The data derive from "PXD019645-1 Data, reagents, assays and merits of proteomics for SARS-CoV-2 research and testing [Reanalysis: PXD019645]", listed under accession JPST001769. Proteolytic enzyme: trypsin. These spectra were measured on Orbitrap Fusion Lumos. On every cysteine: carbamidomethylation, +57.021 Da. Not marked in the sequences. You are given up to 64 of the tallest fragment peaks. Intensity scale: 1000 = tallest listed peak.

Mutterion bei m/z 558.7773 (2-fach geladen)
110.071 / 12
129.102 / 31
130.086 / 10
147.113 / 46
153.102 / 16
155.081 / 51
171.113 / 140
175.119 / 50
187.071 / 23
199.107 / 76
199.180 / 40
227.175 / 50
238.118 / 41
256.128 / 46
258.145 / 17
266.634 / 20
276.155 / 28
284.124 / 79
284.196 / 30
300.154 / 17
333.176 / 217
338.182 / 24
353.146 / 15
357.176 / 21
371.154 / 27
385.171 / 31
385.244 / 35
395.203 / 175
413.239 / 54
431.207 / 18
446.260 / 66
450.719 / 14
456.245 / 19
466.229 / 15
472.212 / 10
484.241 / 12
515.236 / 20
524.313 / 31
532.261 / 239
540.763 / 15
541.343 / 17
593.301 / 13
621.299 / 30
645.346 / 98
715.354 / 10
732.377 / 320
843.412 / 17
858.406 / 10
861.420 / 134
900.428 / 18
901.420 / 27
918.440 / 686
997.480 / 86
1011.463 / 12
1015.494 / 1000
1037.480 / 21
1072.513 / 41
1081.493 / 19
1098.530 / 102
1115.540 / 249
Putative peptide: TPGESLHGYR (high)
Chemical formula: C48H73N15O16
Error: +3.6 ppm
Intensity explained: 73%
Bonds covered: 9 of 9
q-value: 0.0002
Order not fixed by the main ion series: none
Peaks accounted for: 175.12 y1, 338.18 y2, 395.20 y3, 532.26 y4, 645.35 y5, 732.38 y6, 861.42 y7, 918.44 y8, 1015.49 y9, 199.11 b2, 256.13 b3, 385.17 b4, 515.24 y4-NH3, 715.35 y6-NH3, 843.41 y7-H2O, 900.43 y8-H2O, 901.42 y8-NH3, 450.72 y8-H2O^2, 997.48 y9-H2O, 238.12 b3-H2O, 171.11 a2, 357.18 a4, 155.08 int(PG), 187.07 int(GE), 284.12 int(PGE), 371.15 int(PGES), 484.24 int(PGESL), 621.30 int(PGESLH), 110.07 immonium H